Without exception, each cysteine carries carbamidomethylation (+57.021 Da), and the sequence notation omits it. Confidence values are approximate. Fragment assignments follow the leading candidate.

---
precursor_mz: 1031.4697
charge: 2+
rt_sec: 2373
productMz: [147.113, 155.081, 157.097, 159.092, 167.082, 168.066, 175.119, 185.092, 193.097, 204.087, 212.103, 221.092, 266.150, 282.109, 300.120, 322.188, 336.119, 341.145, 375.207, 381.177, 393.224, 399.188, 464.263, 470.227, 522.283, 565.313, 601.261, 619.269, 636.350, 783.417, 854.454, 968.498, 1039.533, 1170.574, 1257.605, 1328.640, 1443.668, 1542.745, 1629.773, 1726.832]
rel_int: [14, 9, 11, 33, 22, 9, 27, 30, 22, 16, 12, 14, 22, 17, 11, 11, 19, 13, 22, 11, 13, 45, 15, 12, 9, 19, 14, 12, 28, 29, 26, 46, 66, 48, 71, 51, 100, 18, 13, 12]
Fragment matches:
y14: 1443.668
y12: 1257.605
y10: 1039.533
y13: 1328.640
y11: 1170.574
y9: 968.498
int(DPSV): 399.188
int(PS): 185.092
y7: 783.417
y6: 636.350
y1: 175.119
y8: 854.454
int(PS-H2O): 167.082
a2: 193.097
b3: 336.119
y5: 565.313
y15: 1542.745
int(DPS-H2O): 282.109
y4: 464.263
b2: 221.092
b6-H2O: 601.261
y16: 1629.773
y3: 393.224
int(PSVDA): 470.227
b6: 619.269
y17: 1726.832
int(PS-CO): 157.097
int(DPS): 300.120
y2: 322.188
Suggested sequence: GYDPSVDASMANAFATAAFR
Probability correct: 99%
PTMs: none | Formula: C90H132N24O30S | Theoretical neutral mass: 2060.9262 Da | Mass error: -0.7 ppm | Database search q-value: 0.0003 | Organism: Trichuris suis | Measured neutral mass: 2060.925 Da | Order not shown by the fragments: G1-Y2

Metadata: Sample source (organism): Trichuris suis. Digestion: trypsin. The instrument used was Q Exactive.